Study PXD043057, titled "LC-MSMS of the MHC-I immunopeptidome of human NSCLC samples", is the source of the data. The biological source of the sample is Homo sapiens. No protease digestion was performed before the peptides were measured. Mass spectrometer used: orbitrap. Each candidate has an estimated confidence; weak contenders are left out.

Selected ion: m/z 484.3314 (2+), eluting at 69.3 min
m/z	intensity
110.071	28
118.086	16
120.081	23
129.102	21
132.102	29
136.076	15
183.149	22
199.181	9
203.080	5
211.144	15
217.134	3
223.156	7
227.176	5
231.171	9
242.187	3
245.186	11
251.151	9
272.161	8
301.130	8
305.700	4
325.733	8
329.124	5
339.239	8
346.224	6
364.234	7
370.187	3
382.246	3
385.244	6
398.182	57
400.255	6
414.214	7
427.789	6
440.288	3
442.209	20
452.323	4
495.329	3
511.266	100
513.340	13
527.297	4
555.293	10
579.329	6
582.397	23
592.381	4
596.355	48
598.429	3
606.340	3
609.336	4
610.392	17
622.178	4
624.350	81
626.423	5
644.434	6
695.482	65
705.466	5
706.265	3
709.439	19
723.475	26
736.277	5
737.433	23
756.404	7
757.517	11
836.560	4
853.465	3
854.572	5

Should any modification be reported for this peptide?
The answer is no.

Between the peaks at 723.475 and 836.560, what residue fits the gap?
The gap comes to 113.085. The residue that fits is leucine or isoleucine (L/I), residue mass 113.084.

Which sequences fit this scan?
LPLKTGLLI
Probability correct: 99%

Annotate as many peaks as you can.
132.102 y1 | 245.186 y2 | 644.434 y6 | 757.517 y7 | 854.572 y8 | 427.789 y8 2+ | 211.144 b2 | 452.323 b4 | 610.392 b6 | 305.700 b6 2+ | 723.475 b7 | 836.560 b8 | 227.176 y2-H2O | 626.423 y6-H2O | 592.381 b6-H2O | 705.466 b7-H2O | 183.149 a2 | 582.397 a6 | 695.482 a7

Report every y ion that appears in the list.
y1, y2, y6, y7 and y8.